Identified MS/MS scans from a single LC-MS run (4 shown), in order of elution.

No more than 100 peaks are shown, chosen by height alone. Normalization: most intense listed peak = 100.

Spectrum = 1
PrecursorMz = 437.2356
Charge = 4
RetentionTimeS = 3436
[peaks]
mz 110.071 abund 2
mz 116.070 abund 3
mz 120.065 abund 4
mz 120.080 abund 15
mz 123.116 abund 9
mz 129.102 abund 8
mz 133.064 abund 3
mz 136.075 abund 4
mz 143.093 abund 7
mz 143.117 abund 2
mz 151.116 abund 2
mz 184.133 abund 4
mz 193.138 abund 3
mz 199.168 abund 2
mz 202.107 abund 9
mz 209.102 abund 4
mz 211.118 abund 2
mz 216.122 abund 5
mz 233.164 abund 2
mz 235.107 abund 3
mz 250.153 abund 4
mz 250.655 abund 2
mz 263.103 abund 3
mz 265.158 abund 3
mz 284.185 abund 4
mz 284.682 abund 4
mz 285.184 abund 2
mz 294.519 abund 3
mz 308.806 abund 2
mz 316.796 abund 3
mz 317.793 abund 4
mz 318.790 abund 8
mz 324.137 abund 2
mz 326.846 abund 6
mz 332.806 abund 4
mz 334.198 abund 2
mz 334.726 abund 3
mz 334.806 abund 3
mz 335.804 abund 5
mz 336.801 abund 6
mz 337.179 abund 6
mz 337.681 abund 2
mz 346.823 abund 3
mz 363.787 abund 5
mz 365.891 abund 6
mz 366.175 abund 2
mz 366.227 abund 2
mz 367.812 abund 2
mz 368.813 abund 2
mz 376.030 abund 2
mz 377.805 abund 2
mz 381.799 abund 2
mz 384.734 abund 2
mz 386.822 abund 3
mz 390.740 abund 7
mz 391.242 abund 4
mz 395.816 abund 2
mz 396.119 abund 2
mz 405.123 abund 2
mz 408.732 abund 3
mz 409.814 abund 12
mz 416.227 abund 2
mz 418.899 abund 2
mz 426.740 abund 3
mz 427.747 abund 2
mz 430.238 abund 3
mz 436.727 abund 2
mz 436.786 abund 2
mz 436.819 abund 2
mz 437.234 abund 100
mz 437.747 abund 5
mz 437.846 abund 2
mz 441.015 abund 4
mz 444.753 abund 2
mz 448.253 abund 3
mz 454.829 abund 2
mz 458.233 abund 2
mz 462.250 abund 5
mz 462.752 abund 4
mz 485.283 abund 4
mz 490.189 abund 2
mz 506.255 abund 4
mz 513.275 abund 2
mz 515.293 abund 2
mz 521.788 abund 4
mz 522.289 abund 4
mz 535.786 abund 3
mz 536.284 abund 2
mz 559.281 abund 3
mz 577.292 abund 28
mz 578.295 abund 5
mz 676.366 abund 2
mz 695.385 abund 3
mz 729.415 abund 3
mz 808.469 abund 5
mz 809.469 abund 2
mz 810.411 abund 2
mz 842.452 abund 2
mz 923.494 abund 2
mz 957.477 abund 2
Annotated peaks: 120.065 -> y1 +T | 506.255 -> y4 +RET | 577.292 -> y5 +A | 676.366 -> y6 +V | 695.385 -> b6 | 808.469 -> b7 +I | 923.494 -> b8 +D | 462.250 -> b8++ | 535.786 -> b9++ +F | 559.281 -> y5-H2O | 120.080 -> b3-H2O++ | 437.234 -> parent++++ | 458.233 -> int(ARET) | 136.075 -> imm. Y | 462.752 -> b8++ isotope | 536.284 -> b9++ isotope | 578.295 -> y5 isotope | 809.469 -> b7 isotope
Proposed sequence: AGKKYFIDFVARETT
Est. probability: 99%
Mods: none; Share of listed intensity explained: 41%; Backbone bonds with an ion: 7 of 14; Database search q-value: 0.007; Source protein: Kininogen-1 (KNG1, P01042); Protein positions: 313-327; Taxon: Homo sapiens; Order not shown by the fragments: A1-F6, R12-T14

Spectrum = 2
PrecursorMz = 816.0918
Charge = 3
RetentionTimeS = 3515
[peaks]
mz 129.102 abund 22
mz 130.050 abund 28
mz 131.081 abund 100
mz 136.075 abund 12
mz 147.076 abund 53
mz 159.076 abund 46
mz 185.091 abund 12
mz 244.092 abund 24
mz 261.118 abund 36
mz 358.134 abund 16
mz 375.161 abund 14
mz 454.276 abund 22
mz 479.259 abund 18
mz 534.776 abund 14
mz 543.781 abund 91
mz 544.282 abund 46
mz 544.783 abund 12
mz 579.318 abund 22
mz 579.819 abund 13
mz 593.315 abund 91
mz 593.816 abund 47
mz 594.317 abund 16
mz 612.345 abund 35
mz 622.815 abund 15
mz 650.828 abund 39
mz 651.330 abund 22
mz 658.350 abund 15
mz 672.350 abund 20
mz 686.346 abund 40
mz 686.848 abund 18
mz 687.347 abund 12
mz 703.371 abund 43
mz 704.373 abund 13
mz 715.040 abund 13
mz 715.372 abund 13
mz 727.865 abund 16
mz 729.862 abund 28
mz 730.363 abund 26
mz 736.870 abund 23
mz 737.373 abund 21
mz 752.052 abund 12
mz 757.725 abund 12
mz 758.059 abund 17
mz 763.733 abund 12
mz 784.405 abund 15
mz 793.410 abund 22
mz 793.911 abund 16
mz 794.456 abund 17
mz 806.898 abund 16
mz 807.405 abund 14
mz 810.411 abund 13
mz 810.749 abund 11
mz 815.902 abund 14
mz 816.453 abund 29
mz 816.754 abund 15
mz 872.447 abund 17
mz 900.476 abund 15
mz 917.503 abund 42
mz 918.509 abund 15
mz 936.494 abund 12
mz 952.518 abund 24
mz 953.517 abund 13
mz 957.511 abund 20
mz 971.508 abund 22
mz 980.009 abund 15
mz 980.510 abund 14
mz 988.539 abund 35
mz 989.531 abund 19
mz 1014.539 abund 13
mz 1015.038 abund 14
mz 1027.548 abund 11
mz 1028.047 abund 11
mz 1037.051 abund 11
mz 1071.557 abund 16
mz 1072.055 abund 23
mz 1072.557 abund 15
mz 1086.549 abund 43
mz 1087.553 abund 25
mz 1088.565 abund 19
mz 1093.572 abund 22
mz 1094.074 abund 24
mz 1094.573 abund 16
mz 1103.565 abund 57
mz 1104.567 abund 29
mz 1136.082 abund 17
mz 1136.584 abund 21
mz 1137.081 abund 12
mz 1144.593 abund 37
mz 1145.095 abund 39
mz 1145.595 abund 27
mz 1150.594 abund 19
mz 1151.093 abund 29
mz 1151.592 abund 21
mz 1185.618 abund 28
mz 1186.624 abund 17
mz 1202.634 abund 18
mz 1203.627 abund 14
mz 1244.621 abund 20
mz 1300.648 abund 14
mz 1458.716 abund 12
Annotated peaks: 147.076 -> y1 +Q | 261.118 -> y2 +N | 375.161 -> y3 +N | 703.371 -> y6 +KSL | 917.503 -> y8 +TL | 988.539 -> y9 +A | 1103.565 -> y10 +D | 1202.634 -> y11 +V | 1144.593 -> y20++ | 159.076 -> b2 +SA | 612.345 -> b6 | 952.518 -> b9 +PKD | 1244.621 -> b11 +YE | 622.815 -> b11++ | 672.350 -> b12++ +V | 1458.716 -> b13 +D | 729.862 -> b13++ | 872.447 -> b16++ +ATL | 936.494 -> b17++ +K | 980.009 -> b18++ +S | 1093.572 -> b20++ +LN | 1150.594 -> b21++ +N | 130.050 -> y1-NH3 | 244.092 -> y2-NH3 | 358.134 -> y3-NH3 | 686.346 -> y6-NH3 | 900.476 -> y8-NH3 | 971.508 -> y9-NH3 | 1086.549 -> y10-NH3 | 1136.082 -> y20-NH3++ | 806.898 -> b15-H2O++ | 1027.548 -> b19-H2O++ | 131.081 -> a2 | 810.411 -> parent-NH3+++ | 185.091 -> int(PS) | 454.276 -> int(PSLR) | 136.075 -> imm. Y | 687.347 -> y6-NH3 isotope | 704.373 -> y6 isotope | 730.363 -> b13++ isotope | 807.405 -> b15-H2O++ isotope | 810.749 -> parent-NH3+++ isotope | 918.509 -> y8 isotope | 953.517 -> b9 isotope | 980.510 -> b18++ isotope | 1028.047 -> b19-H2O++ isotope | 1087.553 -> y10-NH3 isotope | 1088.565 -> y10-NH3 2nd isotope | 1094.074 -> b20++ isotope | 1094.573 -> b20++ 2nd isotope | 1104.567 -> y10 isotope | 1136.584 -> y20-NH3++ isotope | 1137.081 -> y20-NH3++ 2nd isotope | 1145.095 -> y20++ isotope | 1145.595 -> y20++ 2nd isotope | 1151.093 -> b21++ isotope | 1151.592 -> b21++ 2nd isotope | 1203.627 -> y11 isotope
Proposed sequence: SAPSLRPKDYEVDATLKSLNNQ
Est. probability: 99%
Mods: none; Share of listed intensity explained: 60%; Backbone bonds with an ion: 13 of 21; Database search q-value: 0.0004; Source protein: Collagen alpha-2(I) chain (COL1A2, P08123); Protein positions: 1124-1145; Taxon: Homo sapiens; Order not shown by the fragments: S1-A2, P3-R6, P7-D9, Y10-E11, T15-L16

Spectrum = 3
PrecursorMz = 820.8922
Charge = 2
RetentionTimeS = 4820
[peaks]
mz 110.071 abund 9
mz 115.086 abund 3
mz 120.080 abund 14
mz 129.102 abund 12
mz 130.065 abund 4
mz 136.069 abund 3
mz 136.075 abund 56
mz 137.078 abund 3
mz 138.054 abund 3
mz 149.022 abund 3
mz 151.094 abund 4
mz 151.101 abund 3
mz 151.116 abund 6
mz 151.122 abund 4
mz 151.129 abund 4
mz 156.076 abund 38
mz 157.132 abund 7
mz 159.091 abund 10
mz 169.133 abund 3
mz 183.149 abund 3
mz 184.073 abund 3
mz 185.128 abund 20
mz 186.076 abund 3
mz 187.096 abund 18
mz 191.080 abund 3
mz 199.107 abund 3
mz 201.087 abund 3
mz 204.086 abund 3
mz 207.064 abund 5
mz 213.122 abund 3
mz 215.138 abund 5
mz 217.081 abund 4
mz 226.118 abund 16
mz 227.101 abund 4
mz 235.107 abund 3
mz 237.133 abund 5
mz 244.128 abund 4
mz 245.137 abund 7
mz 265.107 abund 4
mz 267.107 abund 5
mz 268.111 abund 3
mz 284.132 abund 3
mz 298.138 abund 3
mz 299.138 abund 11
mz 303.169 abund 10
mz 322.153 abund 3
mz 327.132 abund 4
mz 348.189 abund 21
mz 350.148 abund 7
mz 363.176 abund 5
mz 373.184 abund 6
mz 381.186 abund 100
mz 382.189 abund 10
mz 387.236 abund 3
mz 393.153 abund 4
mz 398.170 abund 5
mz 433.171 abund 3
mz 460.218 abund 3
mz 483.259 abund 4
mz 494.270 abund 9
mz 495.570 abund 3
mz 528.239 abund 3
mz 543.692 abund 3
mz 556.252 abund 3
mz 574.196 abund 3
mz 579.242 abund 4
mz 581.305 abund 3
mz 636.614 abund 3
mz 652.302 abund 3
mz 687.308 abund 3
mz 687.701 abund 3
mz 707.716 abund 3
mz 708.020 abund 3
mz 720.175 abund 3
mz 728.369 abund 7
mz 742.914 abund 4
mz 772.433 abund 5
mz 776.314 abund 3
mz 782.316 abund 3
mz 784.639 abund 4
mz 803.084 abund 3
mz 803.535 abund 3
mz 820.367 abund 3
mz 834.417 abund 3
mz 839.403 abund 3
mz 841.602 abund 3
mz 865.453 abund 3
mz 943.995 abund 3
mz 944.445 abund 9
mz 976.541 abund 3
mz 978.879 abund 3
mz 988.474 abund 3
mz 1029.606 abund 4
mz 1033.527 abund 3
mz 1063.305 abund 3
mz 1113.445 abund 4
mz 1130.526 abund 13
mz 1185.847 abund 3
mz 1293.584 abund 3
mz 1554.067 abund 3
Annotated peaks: 156.076 -> y1 +H | 284.132 -> y2 +Q | 381.186 -> y3 +P | 494.270 -> y4 +I | 581.305 -> y5 +S | 728.369 -> y6 +F | 944.445 -> y8 +SE | 1130.526 -> y9 +W | 1293.584 -> y10 +Y | 185.128 -> b2 +IA | 348.189 -> b3 +Y | 267.107 -> y2-NH3 | 363.176 -> y3-H2O | 839.403 -> y7-H2O | 157.132 -> a2 | 217.081 -> int(SE) | 226.118 -> int(PQ) | 235.107 -> int(AY) | 299.138 -> int(YY-CO) | 322.153 -> int(YW-CO) | 327.132 -> int(YY) | 350.148 -> int(YW) | 398.170 -> int(AYY) | 110.071 -> imm. H | 120.080 -> imm. F | 136.075 -> imm. Y | 159.091 -> imm. W | 137.078 -> imm. Y isotope | 382.189 -> y3 isotope
Proposed sequence: IAYYWSEFSIPQH
Est. probability: 99%
Mods: none; Share of listed intensity explained: 60%; Backbone bonds with an ion: 10 of 12; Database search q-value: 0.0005; Source protein: Suppressor of tumorigenicity 14 protein (ST14, Q9Y5Y6); Protein positions: 152-164; Taxon: Homo sapiens; Order not shown by the fragments: I1-A2, S6-E7

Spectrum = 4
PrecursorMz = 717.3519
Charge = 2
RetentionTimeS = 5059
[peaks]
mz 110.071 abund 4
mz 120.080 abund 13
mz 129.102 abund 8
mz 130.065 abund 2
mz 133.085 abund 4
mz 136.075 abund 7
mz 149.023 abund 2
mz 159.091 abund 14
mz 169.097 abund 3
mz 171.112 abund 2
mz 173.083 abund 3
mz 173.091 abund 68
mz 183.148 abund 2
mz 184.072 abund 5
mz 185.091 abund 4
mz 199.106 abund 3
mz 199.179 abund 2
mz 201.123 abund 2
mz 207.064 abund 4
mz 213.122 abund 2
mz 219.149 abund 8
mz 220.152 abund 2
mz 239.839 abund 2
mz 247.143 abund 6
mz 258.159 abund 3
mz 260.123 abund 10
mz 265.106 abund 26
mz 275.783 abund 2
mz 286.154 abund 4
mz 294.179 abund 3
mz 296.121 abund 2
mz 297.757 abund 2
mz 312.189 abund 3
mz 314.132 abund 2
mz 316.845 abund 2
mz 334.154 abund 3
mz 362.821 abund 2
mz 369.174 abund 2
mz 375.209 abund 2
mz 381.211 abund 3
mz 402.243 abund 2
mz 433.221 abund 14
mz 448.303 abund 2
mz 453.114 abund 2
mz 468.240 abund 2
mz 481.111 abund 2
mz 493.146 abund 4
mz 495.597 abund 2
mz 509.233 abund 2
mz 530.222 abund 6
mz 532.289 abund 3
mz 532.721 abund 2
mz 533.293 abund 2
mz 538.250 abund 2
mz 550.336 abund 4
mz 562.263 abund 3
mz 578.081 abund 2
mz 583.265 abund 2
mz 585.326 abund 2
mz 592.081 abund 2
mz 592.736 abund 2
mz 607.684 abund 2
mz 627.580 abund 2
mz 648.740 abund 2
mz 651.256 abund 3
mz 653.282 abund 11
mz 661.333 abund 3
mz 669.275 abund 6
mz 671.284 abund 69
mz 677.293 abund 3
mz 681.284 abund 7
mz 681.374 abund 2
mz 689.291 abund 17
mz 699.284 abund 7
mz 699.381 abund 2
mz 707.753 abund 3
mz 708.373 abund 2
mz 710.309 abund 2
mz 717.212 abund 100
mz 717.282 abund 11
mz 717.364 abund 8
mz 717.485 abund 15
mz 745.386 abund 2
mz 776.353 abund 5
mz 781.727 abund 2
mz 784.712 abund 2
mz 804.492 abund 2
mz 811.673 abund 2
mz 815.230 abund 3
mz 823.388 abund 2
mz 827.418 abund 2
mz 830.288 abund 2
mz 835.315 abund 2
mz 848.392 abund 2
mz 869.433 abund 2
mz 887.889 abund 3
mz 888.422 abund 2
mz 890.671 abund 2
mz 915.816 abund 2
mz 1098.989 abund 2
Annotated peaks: 173.091 -> y2 +PG | 260.123 -> y3 +S | 247.143 -> b2 +VF | 433.221 -> b3 +W | 532.289 -> b4 +V | 661.333 -> b5 +E | 776.353 -> b6 +D | 219.149 -> a2 | 294.179 -> int(PTL-H2O) | 296.121 -> int(DPT-H2O) | 312.189 -> int(PTL) | 314.132 -> int(DPT) | 530.222 -> int(WVED) | 562.263 -> int(FWVE) | 120.080 -> imm. F | 159.091 -> imm. W | 220.152 -> a2 isotope
Proposed sequence: VFWVEDPTLSSPG
Est. probability: 99%
Mods: none; Share of listed intensity explained: 26%; Backbone bonds with an ion: 7 of 12; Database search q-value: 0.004; Source protein: Adhesion G-protein coupled receptor G1 (ADGRG1, Q9Y653); Protein positions: 347-359; Taxon: Homo sapiens; Order not shown by the fragments: V1-F2, P7-S10, P12-G13

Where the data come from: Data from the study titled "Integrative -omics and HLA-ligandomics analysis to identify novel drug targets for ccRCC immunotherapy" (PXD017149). Biological source: Homo sapiens. Experimental condition: material: tumor tissue; clinical group: clear cell renal cell carcinoma; extract: HLA class II peptides (Tü39 and L243 immunoprecipitation). Protease digestion: not performed. The instrument was LTQ Orbitrap, and the fragmentation method was HCD.